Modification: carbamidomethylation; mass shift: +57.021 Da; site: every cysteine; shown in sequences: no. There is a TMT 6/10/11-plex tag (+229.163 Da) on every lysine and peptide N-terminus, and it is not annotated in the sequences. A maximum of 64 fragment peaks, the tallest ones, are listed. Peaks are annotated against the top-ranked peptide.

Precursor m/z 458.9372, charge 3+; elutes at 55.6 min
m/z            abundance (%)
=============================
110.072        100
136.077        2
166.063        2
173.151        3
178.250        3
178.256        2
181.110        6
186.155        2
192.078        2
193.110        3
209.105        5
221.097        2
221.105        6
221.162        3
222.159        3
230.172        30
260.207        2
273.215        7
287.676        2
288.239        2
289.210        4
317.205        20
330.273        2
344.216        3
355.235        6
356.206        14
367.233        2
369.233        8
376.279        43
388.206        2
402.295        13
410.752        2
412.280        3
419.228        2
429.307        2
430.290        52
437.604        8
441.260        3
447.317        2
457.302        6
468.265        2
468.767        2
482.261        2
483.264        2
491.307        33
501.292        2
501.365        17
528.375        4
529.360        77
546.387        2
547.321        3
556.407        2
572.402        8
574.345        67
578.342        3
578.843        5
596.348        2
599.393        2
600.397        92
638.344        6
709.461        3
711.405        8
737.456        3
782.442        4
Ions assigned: 376.279 is y1+ | 491.307 is y2+ | 638.344 is y3+ | 388.206 is y4++ | 317.205 is b1+ | 430.290 is b2+ | 529.360 is b3+ | 600.397 is b4+ | 737.456 is b5+ | 369.233 is b5++ | 574.345 is y3-CH4SO+ | 711.405 is y4-CH4SO+ | 356.206 is y4-CH4SO++ | 782.442 is y5-CH4SO+ | 412.280 is b2-H2O+ | 289.210 is a1+ | 402.295 is a2+ | 501.365 is a3+ | 572.402 is a4+ | 709.461 is a5+ | 437.604 is p-CH4SO+++ | 181.110 is internal-AH-CO | 209.105 is internal-AH | 110.072 is imm(H) | 230.172 is whole tag
Possible peptides: {"SLVAHM(ox)DK": "confident, 99%"}
Modifications: oxidation on M6
Elemental formula: C54[13C]8H105N13[15N]2O17S
Bond coverage: 7 of 7
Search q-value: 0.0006
Protein match: Dipicolinic acid synthetase, B subunit (Dhaf_3661, B8FQZ1)
Position in protein: 166-173
Organism: Desulfitobacterium hafniense
Precursor neutral mass: 1373.790 Da
Peptide ends: one end was not made by the enzyme

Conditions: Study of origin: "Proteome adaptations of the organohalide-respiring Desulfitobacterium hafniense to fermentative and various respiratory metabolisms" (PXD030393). The sample analysed here came from Desulfitobacterium hafniense DCB-2. Experimental condition: strain: DCB-2; material: cells; extract: OFF-Gel peptide fraction; fraction: 09. The digestion used trypsin. Instrument = Orbitrap Fusion Lumos; fragmentation = HCD.